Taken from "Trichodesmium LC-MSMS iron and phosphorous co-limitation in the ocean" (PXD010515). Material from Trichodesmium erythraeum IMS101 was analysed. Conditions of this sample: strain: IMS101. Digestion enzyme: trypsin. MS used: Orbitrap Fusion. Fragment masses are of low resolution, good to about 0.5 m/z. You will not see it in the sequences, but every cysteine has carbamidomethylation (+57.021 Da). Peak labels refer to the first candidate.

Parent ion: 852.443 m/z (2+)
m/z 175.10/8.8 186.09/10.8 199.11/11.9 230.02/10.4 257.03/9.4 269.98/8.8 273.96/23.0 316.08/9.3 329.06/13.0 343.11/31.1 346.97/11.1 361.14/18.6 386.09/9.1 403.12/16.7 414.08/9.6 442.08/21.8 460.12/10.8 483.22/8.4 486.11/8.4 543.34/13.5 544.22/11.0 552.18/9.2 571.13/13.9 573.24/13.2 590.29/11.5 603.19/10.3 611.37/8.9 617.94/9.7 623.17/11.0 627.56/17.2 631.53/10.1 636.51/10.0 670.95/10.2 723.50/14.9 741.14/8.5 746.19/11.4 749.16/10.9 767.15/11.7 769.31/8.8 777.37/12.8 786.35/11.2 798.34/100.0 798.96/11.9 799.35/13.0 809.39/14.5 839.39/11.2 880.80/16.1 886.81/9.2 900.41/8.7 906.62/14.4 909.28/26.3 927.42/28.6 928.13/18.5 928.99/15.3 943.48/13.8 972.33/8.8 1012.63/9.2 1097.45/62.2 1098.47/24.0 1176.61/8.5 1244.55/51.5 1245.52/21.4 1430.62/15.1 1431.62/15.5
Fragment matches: 175.10 y_1 +R; 403.12 y_3 +VE; 573.24 y_5 +GL; 798.34 y_7 +PQ; 927.42 y_8 +E; 1097.45 y_10 +GI; 1244.55 y_11 +F; 1430.62 y_13 +SV; 273.96 b_2 +IC; 361.14 b_3 +S; 460.12 b_4 +V; 777.37 b_7 +FGI; 386.09 y_3-NH3; 343.11 b_3-H2O; 442.08 b_4-H2O; 1098.47 y_10 M+1; 1245.52 y_11 M+1; 1431.62 y_13 M+1
Assignment: ICSVFGIEPQGLVER - 99%
Modifications: only the fixed ones | Chemical formula: C75H122N20O23S | Calculated mass: 1702.8712 Da | Cleavages seen: 9 of 14 | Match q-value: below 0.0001 | Taxon: Trichodesmium erythraeum | Precursor neutral mass: 1702.871 Da | Residues the ladder does not order: I1-C2, G6-I7, P9-Q10, G11-L12, V13-E14